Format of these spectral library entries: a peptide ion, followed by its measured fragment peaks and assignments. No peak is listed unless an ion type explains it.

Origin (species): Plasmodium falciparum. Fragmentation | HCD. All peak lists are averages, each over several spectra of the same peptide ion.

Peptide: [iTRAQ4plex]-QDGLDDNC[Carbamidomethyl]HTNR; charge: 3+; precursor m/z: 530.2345
* 390.211=100 y3
* 527.271=94 y4
* 110.072=75 Imm-H
* 524.562=69 precursor-NH3+++
* 673.330=54 b5
* 788.357=42 b6
* 558.303=42 b4
* 175.120=40 y1
* 524.232=40 precursor-H2O+++
* 388.197=34 b2
* 687.299=31 y5
* 445.219=27 b3
* 289.163=24 y2
* 264.138=20 y4++
* 133.044=19 Imm-C(cam)
* 145.109=19 intact tag
* 509.259=17 y4-H2O
* 273.169=17 b1
* 458.690=17 y7++
* 902.400=16 b7
* 401.176=13 y6++
* 230.078=13 int DN
* 344.154=13 y5++
* 372.201=12 y3-H2O
* 335.149=12 y5-H2O++
* 272.137=12 y2-NH3
* 801.344=11 y6
* 255.133=11 y4-H2O++
* 516.203=11 y8++
* 916.370=10 y7
Conf.: 99%